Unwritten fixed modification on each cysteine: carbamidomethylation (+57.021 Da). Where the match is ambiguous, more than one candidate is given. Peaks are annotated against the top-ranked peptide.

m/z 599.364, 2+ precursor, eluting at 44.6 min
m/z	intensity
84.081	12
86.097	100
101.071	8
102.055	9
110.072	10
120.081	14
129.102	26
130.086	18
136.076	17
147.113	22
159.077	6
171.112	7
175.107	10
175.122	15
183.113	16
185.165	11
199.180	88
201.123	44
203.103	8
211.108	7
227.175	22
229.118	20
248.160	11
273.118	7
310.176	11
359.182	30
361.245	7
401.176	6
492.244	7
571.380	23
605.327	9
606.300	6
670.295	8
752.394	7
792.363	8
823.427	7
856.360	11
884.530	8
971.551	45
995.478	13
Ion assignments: y1 +K 147.113 | y2 +T 248.160 | y3 +L 361.245 | y5 +PI 571.380 | y9 971.551 | b2 +LI 227.175 | y1-18 129.102 | y1-17 130.086 | a2 199.180 | IS-18 internal 183.113 | IS internal 201.123 | SGQ internal 273.118 | SGQQ internal 401.176 | imm(K-17) 84.081 | imm(L/I) 86.097 | imm(Q) 101.071
Top candidate: LISGQQPILTK (prob. 99%)
Molecular formula: C54H96N14O16 | Protein: 50S ribosomal protein L5, chloroplastic (rpl5, D1J740) | Precursor neutral mass: 1196.713 Da | Order not fixed by the main ion series: S3-Q6, P7-I8

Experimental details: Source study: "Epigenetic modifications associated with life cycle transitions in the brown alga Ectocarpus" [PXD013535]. Sample origin: Ectocarpus siliculosus. The study surveys histone post-translational modifications in the brown alga Ectocarpus by mass spectrometry of gel-purified histones. It combines this census with ChIP-seq and RNA-seq of sporophyte and gametophyte generations to relate histone marks to generation-biased gene expression. The deposited runs are identification runs. Recorded for this sample: strain: Ec32; material: histones from isolated nuclei; extract: acid-extracted histones, SDS-PAGE gel band, protease digest. Digest: trypsin. Instrument: Q Exactive HF-X; fragmentation: HCD.